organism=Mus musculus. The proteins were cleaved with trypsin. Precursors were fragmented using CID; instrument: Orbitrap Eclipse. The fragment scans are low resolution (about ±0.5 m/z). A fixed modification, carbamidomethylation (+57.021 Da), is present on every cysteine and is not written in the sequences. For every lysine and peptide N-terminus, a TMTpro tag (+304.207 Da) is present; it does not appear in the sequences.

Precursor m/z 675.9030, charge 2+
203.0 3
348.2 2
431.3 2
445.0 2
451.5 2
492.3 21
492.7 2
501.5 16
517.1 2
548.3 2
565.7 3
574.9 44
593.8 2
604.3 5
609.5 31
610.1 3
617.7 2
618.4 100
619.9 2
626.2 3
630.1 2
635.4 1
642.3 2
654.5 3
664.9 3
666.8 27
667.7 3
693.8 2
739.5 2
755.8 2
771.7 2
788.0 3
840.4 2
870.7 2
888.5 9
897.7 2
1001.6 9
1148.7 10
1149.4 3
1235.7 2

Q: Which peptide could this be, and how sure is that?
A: ALQLGTLFSP
Match probability: 99%
Close rivals: -

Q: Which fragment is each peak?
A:
203.0 → y2
604.3 → y6-NH3
666.8 → precursor-H2O++
888.5 → b6
1001.6 → b7
1148.7 → b8
1235.7 → b9